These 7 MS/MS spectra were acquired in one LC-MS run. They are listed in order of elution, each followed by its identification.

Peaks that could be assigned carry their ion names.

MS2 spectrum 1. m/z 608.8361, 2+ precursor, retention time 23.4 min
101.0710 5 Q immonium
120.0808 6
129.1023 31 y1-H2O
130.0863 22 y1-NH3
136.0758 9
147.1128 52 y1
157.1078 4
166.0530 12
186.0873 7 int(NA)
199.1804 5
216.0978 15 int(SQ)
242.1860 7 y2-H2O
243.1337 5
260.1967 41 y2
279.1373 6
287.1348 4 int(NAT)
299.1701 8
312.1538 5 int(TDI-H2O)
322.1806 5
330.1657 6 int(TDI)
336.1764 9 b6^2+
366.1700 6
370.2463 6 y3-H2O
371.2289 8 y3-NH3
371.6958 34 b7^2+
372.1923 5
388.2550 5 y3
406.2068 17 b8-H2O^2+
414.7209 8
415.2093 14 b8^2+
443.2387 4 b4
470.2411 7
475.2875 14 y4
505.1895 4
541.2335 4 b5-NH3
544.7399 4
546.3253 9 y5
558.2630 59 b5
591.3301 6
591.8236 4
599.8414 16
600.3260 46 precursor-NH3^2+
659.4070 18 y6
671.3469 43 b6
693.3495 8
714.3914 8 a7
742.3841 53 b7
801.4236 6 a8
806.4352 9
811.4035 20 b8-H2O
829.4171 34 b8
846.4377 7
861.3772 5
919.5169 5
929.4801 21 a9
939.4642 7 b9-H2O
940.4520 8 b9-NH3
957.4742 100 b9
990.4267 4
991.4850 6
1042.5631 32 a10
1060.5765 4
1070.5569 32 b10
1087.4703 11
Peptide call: RNATDIASQIK
P(correct): 99%

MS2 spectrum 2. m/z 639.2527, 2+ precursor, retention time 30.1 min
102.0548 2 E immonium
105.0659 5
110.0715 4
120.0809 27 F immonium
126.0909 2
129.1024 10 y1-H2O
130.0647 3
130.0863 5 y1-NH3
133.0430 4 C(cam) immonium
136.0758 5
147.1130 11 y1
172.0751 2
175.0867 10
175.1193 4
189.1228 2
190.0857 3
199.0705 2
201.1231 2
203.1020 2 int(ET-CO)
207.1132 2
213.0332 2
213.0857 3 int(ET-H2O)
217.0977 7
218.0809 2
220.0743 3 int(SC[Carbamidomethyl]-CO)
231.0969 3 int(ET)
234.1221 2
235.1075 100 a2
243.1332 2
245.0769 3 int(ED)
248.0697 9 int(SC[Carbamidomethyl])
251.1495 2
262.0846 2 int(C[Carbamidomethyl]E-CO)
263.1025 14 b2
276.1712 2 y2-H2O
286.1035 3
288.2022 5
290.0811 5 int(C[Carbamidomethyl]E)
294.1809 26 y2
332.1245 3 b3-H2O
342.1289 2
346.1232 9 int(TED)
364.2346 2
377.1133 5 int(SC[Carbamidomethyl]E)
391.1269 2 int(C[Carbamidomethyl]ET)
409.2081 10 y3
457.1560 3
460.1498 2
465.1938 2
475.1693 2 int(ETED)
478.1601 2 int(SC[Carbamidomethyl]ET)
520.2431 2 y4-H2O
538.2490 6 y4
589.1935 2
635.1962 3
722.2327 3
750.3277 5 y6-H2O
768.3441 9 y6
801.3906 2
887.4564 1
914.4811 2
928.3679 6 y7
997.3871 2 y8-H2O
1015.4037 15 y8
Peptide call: DFSC[Carbamidomethyl]ETEDFK
P(correct): 99%

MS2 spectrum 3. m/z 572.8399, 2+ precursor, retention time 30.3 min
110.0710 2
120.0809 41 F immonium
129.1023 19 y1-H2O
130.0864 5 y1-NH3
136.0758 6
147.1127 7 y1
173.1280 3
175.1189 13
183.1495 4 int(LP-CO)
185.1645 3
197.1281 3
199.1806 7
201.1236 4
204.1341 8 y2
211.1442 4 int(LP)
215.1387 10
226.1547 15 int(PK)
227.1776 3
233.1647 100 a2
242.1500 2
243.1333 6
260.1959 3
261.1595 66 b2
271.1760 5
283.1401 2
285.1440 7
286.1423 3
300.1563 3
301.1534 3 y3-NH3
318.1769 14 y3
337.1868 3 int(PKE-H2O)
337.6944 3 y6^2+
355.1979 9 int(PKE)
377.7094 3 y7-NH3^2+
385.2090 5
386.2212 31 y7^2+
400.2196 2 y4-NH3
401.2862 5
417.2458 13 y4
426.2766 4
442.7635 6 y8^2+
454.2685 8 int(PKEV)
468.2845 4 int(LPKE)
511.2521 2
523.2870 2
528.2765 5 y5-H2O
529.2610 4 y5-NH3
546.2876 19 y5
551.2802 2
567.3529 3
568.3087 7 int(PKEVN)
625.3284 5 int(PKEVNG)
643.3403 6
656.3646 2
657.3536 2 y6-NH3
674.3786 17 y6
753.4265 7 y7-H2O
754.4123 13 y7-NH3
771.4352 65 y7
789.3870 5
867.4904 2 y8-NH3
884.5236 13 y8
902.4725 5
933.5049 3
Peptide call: FLLPKEVNGK
P(correct): 99%

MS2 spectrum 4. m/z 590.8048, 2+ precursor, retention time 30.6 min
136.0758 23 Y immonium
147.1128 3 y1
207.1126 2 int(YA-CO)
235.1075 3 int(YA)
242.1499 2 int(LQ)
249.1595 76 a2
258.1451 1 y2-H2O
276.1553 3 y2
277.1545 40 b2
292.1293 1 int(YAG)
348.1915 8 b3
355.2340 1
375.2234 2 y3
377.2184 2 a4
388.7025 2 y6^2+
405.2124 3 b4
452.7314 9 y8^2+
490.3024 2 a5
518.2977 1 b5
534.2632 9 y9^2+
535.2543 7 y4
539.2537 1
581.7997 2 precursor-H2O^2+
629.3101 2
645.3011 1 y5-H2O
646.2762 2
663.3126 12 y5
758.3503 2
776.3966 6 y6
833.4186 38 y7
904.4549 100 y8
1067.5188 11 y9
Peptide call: LYAGLQC[Carbamidomethyl]VEK
P(correct): 99%

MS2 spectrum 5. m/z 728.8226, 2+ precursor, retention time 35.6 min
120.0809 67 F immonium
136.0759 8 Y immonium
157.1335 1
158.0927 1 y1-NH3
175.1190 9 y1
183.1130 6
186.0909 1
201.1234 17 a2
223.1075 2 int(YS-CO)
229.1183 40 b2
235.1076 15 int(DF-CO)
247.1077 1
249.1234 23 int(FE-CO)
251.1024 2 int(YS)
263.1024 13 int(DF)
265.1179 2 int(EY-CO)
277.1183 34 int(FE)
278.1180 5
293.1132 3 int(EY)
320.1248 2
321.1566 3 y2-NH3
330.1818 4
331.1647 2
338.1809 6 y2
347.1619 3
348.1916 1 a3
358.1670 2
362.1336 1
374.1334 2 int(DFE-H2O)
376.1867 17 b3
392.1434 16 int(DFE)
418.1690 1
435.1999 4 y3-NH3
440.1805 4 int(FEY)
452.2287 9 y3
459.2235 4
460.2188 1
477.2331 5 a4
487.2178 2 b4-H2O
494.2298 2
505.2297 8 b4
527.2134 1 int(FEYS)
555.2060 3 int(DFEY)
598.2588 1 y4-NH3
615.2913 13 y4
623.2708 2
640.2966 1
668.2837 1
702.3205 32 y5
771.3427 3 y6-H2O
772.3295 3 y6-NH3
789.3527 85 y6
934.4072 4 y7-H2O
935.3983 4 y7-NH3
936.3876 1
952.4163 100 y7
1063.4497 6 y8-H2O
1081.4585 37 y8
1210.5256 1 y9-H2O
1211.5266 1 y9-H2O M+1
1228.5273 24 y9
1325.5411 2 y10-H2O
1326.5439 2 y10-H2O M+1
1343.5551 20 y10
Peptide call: IDFEYSSYNYR
P(correct): 99%

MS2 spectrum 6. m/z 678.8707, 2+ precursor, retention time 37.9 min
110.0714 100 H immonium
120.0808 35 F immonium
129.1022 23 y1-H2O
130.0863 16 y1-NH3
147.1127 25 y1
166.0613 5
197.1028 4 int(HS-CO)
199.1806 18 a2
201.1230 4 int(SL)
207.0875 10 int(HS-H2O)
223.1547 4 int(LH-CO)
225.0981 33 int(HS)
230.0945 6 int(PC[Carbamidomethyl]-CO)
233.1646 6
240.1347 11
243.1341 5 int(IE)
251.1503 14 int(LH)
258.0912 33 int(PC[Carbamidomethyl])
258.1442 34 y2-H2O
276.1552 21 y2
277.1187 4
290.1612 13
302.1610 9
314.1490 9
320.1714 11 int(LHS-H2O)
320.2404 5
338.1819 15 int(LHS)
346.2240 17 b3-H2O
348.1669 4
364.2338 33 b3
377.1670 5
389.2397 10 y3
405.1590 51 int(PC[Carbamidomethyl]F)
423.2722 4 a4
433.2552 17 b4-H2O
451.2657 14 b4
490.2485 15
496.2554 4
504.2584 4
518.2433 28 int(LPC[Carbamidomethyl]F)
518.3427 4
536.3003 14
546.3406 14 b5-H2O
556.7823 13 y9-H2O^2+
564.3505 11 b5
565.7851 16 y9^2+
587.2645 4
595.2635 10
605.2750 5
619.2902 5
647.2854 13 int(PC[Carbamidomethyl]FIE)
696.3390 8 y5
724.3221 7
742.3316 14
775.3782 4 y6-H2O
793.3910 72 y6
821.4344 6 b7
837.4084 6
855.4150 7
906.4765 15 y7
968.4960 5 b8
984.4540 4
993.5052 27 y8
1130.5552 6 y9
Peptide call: LLHSLPC[Carbamidomethyl]FIEK
P(correct): 99%

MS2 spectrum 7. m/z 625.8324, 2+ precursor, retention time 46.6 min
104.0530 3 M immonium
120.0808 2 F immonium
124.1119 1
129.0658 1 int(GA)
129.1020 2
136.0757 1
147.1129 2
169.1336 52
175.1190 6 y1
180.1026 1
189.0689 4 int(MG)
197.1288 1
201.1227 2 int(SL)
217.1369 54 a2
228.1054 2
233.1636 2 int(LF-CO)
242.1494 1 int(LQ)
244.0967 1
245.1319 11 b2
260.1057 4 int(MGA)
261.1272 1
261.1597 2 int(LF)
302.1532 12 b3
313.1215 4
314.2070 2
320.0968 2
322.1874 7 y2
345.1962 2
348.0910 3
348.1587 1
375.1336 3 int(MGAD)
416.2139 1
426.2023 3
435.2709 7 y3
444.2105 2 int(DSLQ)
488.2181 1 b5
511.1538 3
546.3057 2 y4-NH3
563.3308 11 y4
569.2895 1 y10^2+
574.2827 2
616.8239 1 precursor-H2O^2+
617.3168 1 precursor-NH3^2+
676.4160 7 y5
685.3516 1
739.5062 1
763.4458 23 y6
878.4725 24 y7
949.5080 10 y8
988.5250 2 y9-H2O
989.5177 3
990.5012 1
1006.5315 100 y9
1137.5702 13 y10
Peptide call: LMGADSLQLFR
P(correct): 99%

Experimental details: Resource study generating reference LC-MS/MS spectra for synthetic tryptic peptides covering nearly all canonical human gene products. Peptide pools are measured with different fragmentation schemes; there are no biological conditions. Sample details: run type: standard. Fragmentation = HCD. Origin: chemical peptide synthesis.